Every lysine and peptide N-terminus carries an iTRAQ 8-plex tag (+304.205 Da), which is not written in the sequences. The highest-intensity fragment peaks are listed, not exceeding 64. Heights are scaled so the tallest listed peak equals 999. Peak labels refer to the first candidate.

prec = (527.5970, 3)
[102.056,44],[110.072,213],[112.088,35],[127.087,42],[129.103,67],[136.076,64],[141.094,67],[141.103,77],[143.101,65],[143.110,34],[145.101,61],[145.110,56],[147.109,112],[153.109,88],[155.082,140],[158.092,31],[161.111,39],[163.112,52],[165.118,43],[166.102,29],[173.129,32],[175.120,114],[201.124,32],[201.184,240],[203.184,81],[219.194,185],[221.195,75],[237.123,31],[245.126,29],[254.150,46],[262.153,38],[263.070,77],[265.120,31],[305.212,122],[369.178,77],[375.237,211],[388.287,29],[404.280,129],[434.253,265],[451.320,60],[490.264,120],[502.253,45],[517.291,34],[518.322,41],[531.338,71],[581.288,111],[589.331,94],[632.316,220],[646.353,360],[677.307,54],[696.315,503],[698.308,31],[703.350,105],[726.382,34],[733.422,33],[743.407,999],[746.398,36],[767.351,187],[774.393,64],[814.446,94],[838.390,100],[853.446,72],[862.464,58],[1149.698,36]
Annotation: imm(E) (102.056), imm(R-17) (112.088), internal PG-28 (127.087), internal PG (155.082), y1-17 (158.092), internal LS-28 (173.129), y1 (175.120), internal LS (201.124), y4-17^2 (237.123), y2-17 (245.126), internal PGV (254.150), y2 (262.153), internal M[Oxidation]D (263.070), whole tag (305.212), internal PGVD (369.178), y3 (375.237), b1 (434.253), y4 (490.264), b2-64 (517.291), b2 (581.288), y5 (589.331), b3-64 (632.316), y6 (646.353), b3 (696.315), y7-17 (726.382), y7 (743.407), b4 (767.351), b5-64 (774.393), y8 (814.446), b5 (838.390)
Rank 1: EM[Oxidation]DAAPGVDLSR
Confidence: high
Next best: n/a
PTMs: oxidation on M2; Elemental formula: C58[13C]7H109N18[15N]O24S; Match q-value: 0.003; Measured neutral mass: 1579.769 Da; Termini: one end was not made by the enzyme; Residues whose order the peaks leave open: none

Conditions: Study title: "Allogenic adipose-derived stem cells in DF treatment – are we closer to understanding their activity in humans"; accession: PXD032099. The sample material stems from Homo sapiens. The sample: material: wound scraping; clinical group: neuropathic diabetic foot ulcer. The digesting enzyme was trypsin. Note that the instrument was Q Exactive. Note that fragments of known charge are reported as if singly charged.